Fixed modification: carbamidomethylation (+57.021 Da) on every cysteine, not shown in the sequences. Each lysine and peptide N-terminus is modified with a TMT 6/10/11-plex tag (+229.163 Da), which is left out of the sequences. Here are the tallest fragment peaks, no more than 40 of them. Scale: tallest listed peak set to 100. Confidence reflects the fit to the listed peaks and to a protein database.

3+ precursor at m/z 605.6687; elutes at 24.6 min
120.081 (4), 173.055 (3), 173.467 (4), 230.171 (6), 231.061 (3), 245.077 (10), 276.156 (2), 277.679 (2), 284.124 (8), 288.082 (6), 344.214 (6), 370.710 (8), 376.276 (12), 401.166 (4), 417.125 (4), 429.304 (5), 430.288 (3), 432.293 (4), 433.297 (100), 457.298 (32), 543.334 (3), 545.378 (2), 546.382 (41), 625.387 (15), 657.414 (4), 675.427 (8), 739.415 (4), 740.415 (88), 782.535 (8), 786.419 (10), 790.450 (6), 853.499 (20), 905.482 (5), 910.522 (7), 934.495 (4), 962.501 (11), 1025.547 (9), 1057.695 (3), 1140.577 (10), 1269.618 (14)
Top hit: NLPADIGDDELGK (confidence 99%)
Molecular formula: C73[13C]8H133N17[15N]2O27
Precursor error: +0.8 ppm
Explained intensity: 88%
Bond coverage: 11 of 12
Precursor neutral mass: 1813.984 Da
Stretches of unproven order: P3-A4
Matched peaks:
173.055	int(GD)
230.171	cleaved tag
231.061	int(DD)
245.077	int(DE)
284.124	int(PAD)
288.082	int(GDD)
344.214	b_1
376.276	y_1
401.166	int(DIGD)
417.125	int(GDDE)
429.304	a_2
433.297	y_2
457.298	b_2
546.382	y_3
625.387	b_4
657.414	y_4-H2O
675.427	y_4
740.415	b_5
790.450	y_5
853.499	b_6
905.482	y_6
910.522	b_7
962.501	y_7
1025.547	b_8
1140.577	b_9
1269.618	b_10

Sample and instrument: Biological source: Chlamydomonas reinhardtii. Experimental condition: material: extracellular vesicles from culture medium. Digestion: trypsin. Instrument = Orbitrap Fusion; fragmentation = HCD.